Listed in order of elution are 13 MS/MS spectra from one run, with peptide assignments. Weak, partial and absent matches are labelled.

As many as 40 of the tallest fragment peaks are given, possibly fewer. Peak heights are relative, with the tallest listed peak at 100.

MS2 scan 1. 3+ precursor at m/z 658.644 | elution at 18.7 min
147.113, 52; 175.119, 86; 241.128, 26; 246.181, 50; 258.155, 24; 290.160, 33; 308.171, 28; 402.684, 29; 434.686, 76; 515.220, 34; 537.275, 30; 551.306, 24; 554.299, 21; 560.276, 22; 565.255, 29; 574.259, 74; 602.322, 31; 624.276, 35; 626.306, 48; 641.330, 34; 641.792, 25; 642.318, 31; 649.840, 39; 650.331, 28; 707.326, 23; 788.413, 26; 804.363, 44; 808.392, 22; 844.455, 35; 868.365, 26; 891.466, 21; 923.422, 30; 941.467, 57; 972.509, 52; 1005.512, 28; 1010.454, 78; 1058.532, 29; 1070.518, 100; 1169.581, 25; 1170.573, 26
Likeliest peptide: VNSVHPTGVNTPM[+15.9949]GTGSM[+15.9949]R
Probability correct: 0.90
Alternatives: none
Explained intensity: 27%
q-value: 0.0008
Order not fixed by the main ion series: V1-H5, P6-V9, P12-M13, G14-M18
Annotation:
- 175.119: y1
- 258.155: y2-CH4SO
- 402.684: y8-CH4SO^2+
- 434.686: y8^2+
- 537.275: b5
- 560.276: y6-CH4SO
- 624.276: y6
- 804.363: y8-CH4SO
- 868.365: y8
- 891.466: b9
- 1005.512: b10

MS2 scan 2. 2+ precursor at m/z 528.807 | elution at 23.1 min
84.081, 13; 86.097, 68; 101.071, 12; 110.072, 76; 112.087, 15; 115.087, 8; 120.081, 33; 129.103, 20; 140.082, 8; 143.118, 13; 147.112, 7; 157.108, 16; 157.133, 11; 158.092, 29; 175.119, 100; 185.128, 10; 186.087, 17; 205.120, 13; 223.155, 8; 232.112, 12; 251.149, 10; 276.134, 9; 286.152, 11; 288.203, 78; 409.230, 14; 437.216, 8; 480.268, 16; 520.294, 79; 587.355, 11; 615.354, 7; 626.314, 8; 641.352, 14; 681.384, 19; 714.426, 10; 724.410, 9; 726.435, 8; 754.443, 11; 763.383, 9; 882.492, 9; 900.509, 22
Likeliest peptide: RWVAQIQR
Probability correct: 0.99
Alternatives: none
Explained intensity: 47%
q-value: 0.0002
Order not fixed by the main ion series: A4-Q5
Annotation:
- 86.097: immonium L/I
- 101.071: immonium Q
- 112.087: immonium R-NH3
- 157.108: y1-H2O
- 158.092: y1-NH3
- 175.119: y1
- 286.152: y2-NH3
- 520.294: parent-NH3^2+
- 615.354: y5
- 641.352: b5
- 714.426: y6
- 754.443: b6
- 882.492: b7
- 900.509: y7

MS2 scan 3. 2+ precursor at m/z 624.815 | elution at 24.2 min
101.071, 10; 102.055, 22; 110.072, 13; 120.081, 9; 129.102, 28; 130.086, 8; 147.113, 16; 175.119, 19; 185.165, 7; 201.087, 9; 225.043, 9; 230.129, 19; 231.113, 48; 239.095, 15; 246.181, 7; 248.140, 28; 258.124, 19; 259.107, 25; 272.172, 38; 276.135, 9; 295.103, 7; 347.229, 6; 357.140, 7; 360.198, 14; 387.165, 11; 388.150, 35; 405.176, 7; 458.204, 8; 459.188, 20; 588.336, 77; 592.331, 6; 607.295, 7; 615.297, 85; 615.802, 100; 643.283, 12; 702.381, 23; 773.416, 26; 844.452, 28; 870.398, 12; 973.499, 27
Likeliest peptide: QFEAANPGSTVK
Probability correct: 0.99
Alternatives: none
Explained intensity: 54%
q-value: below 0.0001
Order not fixed by the main ion series: Q1-F2, P7-S9
Annotation:
- 101.071: a1
- 102.055: immonium E
- 120.081: immonium F
- 129.102: y1-H2O
- 130.086: y1-NH3
- 147.113: y1
- 201.087: int. EA
- 246.181: y2
- 248.140: a2
- 258.124: b2-H2O
- 259.107: b2-NH3
- 276.135: b2
- 347.229: y3
- 387.165: b3-H2O
- 388.150: b3-NH3
- 405.176: b3
- 458.204: b4-H2O
- 459.188: b4-NH3
- 588.336: y6
- 643.283: b6-H2O
- 702.381: y7
- 773.416: y8
- 844.452: y9
- 973.499: y10

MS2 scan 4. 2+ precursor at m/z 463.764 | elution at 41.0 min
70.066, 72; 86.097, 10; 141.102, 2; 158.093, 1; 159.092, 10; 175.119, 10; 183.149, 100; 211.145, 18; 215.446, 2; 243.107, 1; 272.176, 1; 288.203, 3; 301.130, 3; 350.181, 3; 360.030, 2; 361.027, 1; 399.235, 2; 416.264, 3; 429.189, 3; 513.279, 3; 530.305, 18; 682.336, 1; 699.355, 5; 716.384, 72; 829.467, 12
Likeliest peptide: PIWNQLR
Probability correct: 0.99
Alternatives: none
Explained intensity: 97%
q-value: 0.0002
Order not fixed by the main ion series: none
Annotation:
- 70.066: immonium P
- 86.097: immonium L/I
- 158.093: y1-NH3
- 159.092: immonium W
- 175.119: y1
- 183.149: a2
- 211.145: b2
- 243.107: int. NQ
- 288.203: y2
- 301.130: int. WN
- 350.181: y5-NH3^2+
- 399.235: y3-NH3
- 416.264: y3
- 429.189: int. WNQ
- 513.279: y4-NH3
- 530.305: y4
- 699.355: y5-NH3
- 716.384: y5
- 829.467: y6

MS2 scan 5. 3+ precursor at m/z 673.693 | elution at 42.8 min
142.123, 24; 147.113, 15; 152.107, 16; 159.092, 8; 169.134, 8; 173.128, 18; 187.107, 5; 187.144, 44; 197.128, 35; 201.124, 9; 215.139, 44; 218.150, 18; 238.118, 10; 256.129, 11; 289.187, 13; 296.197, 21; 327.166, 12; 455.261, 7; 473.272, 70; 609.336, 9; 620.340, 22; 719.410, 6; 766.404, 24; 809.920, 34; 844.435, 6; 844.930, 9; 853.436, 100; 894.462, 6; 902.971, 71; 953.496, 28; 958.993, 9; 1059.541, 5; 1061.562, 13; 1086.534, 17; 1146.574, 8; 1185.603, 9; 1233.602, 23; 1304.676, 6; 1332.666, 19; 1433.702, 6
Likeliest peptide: LTVSSWQRPSSAVFPSAAK
Probability correct: 0.99
Alternatives: none
Explained intensity: 80%
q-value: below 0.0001
Order not fixed by the main ion series: W6-Q7, P9-A12, P15-S16
Annotation:
- 147.113: y1
- 159.092: immonium W
- 187.107: int. VS
- 187.144: a2
- 197.128: b2-H2O
- 201.124: y2-NH3
- 215.139: b2
- 218.150: y2
- 238.118: int. PSA-H2O
- 256.129: int. PSA
- 289.187: y3
- 296.197: b3-H2O
- 327.166: int. PSAA
- 455.261: y5-H2O
- 473.272: y5
- 609.336: y12^2+
- 620.340: y6
- 719.410: y7
- 766.404: y14^2+
- 809.920: y15^2+
- 844.435: y16-H2O^2+
- 844.930: y16-NH3^2+
- 853.436: y16^2+
- 894.462: y17-NH3^2+
- 902.971: y17^2+
- 953.496: y18^2+
- 1061.562: y11

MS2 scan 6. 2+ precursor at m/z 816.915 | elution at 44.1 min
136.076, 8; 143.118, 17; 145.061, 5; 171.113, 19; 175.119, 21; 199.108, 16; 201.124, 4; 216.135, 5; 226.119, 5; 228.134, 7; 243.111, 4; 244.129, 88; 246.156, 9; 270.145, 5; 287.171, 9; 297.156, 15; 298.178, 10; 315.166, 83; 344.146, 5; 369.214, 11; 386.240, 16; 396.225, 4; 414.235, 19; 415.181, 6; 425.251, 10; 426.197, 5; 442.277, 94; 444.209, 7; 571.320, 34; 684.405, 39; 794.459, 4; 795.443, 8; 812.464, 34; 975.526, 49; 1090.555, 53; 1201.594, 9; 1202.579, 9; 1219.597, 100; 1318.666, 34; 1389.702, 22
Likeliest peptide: SGVAVEDYQLEPVAR
Probability correct: 0.99
Alternatives: none
Explained intensity: 93%
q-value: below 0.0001
Order not fixed by the main ion series: S1-G2, P12-V13
Annotation:
- 136.076: immonium Y
- 143.118: int. VA-CO
- 145.061: b2
- 171.113: int. VA
- 175.119: y1
- 216.135: a3
- 226.119: b3-H2O
- 228.134: int. GVA
- 244.129: b3
- 246.156: y2
- 287.171: a4
- 297.156: b4-H2O
- 315.166: b4
- 344.146: int. VED
- 386.240: a5
- 396.225: b5-H2O
- 414.235: b5
- 415.181: int. AVED
- 425.251: y4-NH3
- 442.277: y4
- 571.320: y5
- 684.405: y6
- 794.459: y7-H2O
- 795.443: y7-NH3
- 812.464: y7
- 975.526: y8
- 1090.555: y9
- 1201.594: y10-H2O
- 1202.579: y10-NH3
- 1219.597: y10
- 1318.666: y11
- 1389.702: y12

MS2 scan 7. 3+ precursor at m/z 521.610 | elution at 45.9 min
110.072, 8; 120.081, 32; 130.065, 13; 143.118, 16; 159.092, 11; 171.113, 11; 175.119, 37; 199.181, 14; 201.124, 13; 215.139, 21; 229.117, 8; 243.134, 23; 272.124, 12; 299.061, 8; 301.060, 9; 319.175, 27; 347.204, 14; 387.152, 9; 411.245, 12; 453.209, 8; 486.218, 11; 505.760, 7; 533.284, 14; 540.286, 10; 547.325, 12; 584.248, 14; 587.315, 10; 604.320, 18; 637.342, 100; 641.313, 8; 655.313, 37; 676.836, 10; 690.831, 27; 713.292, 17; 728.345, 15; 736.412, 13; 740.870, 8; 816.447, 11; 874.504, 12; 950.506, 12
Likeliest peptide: IEVDGVDVVPEVHR
Probability correct: 0.99
Alternatives: none
Explained intensity: 48%
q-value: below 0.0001
Order not fixed by the main ion series: I1-E2, V3-V6, V12-H13
Annotation:
- 110.072: immonium H
- 175.119: y1
- 201.124: int. EV-CO
- 215.139: a2
- 229.117: int. EV
- 243.134: b2
- 272.124: int. VDG
- 319.175: y5^2+
- 387.152: int. DGVD
- 411.245: y3
- 540.286: y4
- 637.342: y5
- 728.345: b7
- 736.412: y6
- 950.506: y8

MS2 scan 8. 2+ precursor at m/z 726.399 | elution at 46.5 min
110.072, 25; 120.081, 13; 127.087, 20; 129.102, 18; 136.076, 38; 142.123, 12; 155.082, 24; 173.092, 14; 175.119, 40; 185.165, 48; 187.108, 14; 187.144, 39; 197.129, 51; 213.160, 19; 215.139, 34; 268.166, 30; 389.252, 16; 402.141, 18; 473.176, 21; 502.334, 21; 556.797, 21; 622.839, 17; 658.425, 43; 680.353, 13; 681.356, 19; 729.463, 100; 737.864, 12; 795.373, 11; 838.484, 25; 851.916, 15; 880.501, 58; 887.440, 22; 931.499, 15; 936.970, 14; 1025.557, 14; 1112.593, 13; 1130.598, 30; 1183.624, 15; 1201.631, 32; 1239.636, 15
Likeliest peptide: IVGSGPFISAGGYVK
Probability correct: 0.60
Alternatives: none of these, 0.40
Annotation:
- 120.081: immonium F
- 129.102: y1-H2O
- 136.076: immonium Y
- 185.165: a2
- 213.160: b2
- 681.356: y7
- 1025.557: b12-H2O
- 1239.636: y13

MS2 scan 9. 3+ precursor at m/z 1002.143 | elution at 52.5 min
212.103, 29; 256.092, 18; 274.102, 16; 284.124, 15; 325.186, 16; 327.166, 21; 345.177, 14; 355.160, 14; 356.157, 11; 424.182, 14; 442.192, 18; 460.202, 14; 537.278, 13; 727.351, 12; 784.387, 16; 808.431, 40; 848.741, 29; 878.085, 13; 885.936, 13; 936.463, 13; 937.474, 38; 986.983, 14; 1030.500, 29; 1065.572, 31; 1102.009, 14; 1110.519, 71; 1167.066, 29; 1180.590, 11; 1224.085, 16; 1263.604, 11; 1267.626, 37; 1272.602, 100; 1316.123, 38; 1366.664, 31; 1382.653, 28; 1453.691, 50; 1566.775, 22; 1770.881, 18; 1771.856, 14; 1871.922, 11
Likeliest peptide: SNATVVNDQGVVAGGGPDPAYGYHGFIWR
Probability correct: 0.60
Alternatives: PEFTWWHDGALEIERTWLPAAYC[+57.0215]R, 0.10; none of these, 0.30
Annotation for the leading candidate:
- 256.092: b3-NH3
- 356.157: b4-H2O
- 1316.123: y25^2+
- 1366.664: y11

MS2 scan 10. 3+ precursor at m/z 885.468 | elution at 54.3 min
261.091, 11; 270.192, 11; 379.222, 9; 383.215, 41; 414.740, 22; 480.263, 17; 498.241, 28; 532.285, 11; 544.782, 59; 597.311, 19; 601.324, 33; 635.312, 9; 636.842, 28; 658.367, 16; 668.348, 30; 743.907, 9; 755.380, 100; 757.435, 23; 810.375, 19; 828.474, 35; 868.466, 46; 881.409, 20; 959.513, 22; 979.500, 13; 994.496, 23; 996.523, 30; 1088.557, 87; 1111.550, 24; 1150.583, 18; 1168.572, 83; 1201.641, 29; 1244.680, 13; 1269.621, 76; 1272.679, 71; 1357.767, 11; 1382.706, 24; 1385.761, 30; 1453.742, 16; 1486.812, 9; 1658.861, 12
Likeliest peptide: RIPYQVAMELALTGDQLSAVDAHR
Probability correct: 0.90
Alternatives: none
Explained intensity: 92%
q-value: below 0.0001
Order not fixed by the main ion series: R1-I2, P3-Q5, A22-R24
Annotation:
- 261.091: int. ME
- 270.192: b2
- 379.222: b6^2+
- 383.215: y3
- 414.740: b7^2+
- 480.263: b8^2+
- 498.241: y4
- 544.782: b9^2+
- 597.311: y5
- 601.324: b10^2+
- 635.312: y12^2+
- 636.842: b11^2+
- 658.367: b5
- 668.348: y6
- 743.907: b13^2+
- 755.380: y7
- 757.435: b6
- 828.474: b7
- 868.466: y8
- 959.513: b8
- 979.500: y9-NH3
- 996.523: y9
- 1088.557: b9
- 1111.550: y10
- 1168.572: y11
- 1201.641: b10
- 1244.680: a11
- 1269.621: y12
- 1272.679: b11
- 1357.767: a12
- 1382.706: y13
- 1385.761: b12
- 1453.742: y14
- 1486.812: b13
- 1658.861: b15

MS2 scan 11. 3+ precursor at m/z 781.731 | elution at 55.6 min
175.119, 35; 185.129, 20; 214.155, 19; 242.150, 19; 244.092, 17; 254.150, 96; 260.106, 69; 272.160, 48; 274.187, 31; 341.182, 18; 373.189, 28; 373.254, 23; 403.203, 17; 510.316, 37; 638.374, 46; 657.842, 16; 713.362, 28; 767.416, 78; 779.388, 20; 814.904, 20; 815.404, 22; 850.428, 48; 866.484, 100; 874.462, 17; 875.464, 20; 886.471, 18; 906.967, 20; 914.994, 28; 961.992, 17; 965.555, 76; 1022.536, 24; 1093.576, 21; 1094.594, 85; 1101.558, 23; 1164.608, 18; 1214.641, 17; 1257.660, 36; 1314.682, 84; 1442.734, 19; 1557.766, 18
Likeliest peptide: ASIMQIAADQGYEVVEQHVVR
Probability correct: 0.99
Alternatives: none
Explained intensity: 85%
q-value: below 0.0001
Order not fixed by the main ion series: A1-I3
Annotation:
- 175.119: y1
- 185.129: int. IA
- 214.155: int. QI-CO
- 242.150: int. QI
- 244.092: int. DQ
- 254.150: b3-H2O
- 260.106: int. MQ
- 272.160: b3
- 274.187: y2
- 373.189: int. IMQ
- 373.254: y3
- 403.203: b4
- 510.316: y4
- 638.374: y5
- 657.842: y11^2+
- 713.362: y12-NH3^2+
- 767.416: y6
- 779.388: y13^2+
- 814.904: y14^2+
- 815.404: y14^2+ iso1
- 850.428: y15^2+
- 866.484: y7
- 906.967: y16^2+
- 961.992: y17-H2O^2+
- 965.555: y8
- 1094.594: y9
- 1257.660: y10
- 1314.682: y11
- 1442.734: y12
- 1557.766: y13

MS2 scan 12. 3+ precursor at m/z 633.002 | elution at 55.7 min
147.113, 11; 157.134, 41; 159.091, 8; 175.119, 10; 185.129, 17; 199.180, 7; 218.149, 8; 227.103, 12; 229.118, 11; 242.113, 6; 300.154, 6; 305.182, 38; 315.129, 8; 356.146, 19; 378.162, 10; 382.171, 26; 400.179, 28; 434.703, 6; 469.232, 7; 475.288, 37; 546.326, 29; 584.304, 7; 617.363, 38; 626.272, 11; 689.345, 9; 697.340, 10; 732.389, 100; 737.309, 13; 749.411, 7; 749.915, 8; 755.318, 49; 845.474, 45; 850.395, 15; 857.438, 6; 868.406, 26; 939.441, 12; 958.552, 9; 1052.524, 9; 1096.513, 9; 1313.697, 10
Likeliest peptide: ALPGSGTPEELLDAAGISAK
Probability correct: 0.99
Alternatives: none
Explained intensity: 67%
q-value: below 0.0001
Order not fixed by the main ion series: A1-L2, P3-T7, P8-E10, G16-I17
Annotation:
- 147.113: y1
- 157.134: a2
- 185.129: b2
- 218.149: y2
- 227.103: int. PE
- 229.118: int. LD
- 242.113: int. PGS
- 300.154: int. LDA
- 305.182: y3
- 315.129: int. DAAG
- 356.146: int. PEE
- 469.232: int. PEEL
- 475.288: y5
- 546.326: y6
- 584.304: b7
- 617.363: y7
- 697.340: int. PEELLD
- 732.389: y8
- 845.474: y9
- 939.441: b10
- 958.552: y10
- 1052.524: b11
- 1313.697: y13

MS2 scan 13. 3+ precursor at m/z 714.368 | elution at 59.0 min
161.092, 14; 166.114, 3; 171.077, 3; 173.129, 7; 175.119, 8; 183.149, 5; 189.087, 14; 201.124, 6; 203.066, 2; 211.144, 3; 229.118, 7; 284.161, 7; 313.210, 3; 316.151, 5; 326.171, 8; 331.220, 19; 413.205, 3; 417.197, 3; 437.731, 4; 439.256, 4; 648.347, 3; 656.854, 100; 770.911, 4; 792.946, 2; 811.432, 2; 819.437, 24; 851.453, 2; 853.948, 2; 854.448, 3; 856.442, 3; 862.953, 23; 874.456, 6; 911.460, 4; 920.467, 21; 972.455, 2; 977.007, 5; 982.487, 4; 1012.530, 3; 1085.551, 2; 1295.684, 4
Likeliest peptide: TSIDSPIDPIIDELWDRR
Probability correct: 0.99
Alternatives: none
Explained intensity: 95%
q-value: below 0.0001
Order not fixed by the main ion series: T1-S2, I7-D8, P9-D12, E13-D16
Annotation:
- 161.092: a2
- 166.114: y2^2+
- 171.077: b2-H2O
- 173.129: int. SI-CO
- 175.119: y1
- 183.149: int. PI-CO
- 189.087: b2
- 201.124: int. SI
- 203.066: int. DS
- 211.144: int. PI
- 229.118: int. ID
- 284.161: b3-H2O
- 313.210: y2-H2O
- 316.151: int. SID
- 326.171: int. PID
- 331.220: y2
- 413.205: int. IDSP
- 417.197: b4
- 437.731: y6^2+
- 439.256: int. IDPI
- 648.347: y10-NH3^2+
- 656.854: y10^2+
- 770.911: y12^2+
- 819.437: y13^2+
- 853.948: y14-H2O^2+
- 854.448: y14-NH3^2+
- 856.442: y6-H2O
- 862.953: y14^2+
- 874.456: y6
- 911.460: y15-H2O^2+
- 920.467: y15^2+
- 972.455: y7-NH3
- 977.007: y16^2+
- 1295.684: y10-NH3

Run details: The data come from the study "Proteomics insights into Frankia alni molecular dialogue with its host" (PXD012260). The sample originates from Frankia alni ACN14a. Proteomic profiling of the nitrogen-fixing actinobacterium Frankia alni ACN14a to define proteins involved in its molecular dialogue with its actinorhizal plant host. Proteins briefly run into SDS-PAGE, excised as a single band, trypsin-digested; peptides analysed by nanoLC-MS/MS on a Q Exactive HF. Conditions of this sample: strain: ACN14a. The digest was prepared with trypsin.